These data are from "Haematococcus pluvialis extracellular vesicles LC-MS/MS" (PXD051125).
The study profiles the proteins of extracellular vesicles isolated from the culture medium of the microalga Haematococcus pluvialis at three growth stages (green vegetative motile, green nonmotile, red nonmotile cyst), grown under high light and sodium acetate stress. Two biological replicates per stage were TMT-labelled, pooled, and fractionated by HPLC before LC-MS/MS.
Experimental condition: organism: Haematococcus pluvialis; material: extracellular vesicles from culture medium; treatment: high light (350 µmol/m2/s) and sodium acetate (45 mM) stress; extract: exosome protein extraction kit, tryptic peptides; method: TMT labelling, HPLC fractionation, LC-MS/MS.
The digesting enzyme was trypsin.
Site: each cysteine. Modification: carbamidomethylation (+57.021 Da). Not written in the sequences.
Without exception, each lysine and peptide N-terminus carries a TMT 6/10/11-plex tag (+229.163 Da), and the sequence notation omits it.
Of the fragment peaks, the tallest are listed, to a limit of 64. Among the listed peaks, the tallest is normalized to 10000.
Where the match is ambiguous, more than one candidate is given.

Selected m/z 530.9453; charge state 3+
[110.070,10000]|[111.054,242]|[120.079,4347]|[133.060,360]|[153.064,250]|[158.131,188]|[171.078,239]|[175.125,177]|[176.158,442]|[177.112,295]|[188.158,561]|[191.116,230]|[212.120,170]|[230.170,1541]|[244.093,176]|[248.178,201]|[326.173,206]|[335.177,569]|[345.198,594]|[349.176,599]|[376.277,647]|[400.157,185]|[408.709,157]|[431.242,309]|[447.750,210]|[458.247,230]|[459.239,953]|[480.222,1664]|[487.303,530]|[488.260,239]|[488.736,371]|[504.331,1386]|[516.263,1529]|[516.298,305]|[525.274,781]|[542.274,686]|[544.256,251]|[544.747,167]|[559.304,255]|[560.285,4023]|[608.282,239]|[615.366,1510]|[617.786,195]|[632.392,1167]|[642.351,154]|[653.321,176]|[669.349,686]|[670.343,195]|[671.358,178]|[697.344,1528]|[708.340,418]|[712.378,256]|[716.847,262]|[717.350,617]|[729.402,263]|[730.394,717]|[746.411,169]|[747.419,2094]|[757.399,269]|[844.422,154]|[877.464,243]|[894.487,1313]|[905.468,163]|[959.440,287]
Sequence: DNTHFDQQK - 0.99
Calculated mass: 1589.8204 Da; Explained intensity: 79%; Cleavages seen: 8 of 8; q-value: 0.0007; Protein: Protein kinase domain-containing protein (HaLaN_09291, A0A699YV31); Stretches of unproven order: none
Fragment annotation: 110.070 is immonium H, 120.079 is immonium F, 230.170 is cleaved tag, 244.093 is internal DQ, 345.198 is b(1), 349.176 is b(4)++, 376.277 is y(1), 431.242 is a(2), 447.750 is y(5)++, 459.239 is b(2), 480.222 is b(6)++, 487.303 is y(2)-NH3, 504.331 is y(2), 525.274 is p-NH3+++, 542.274 is b(3)-H2O, 544.256 is b(7)++, 560.285 is b(3), 608.282 is b(8)++, 615.366 is y(3)-NH3, 632.392 is y(3), 669.349 is a(4), 697.344 is b(4), 729.402 is y(4)-H2O, 730.394 is y(4)-NH3, 747.419 is y(4), 844.422 is b(5), 877.464 is y(5)-NH3, 894.487 is y(5), 959.440 is b(6)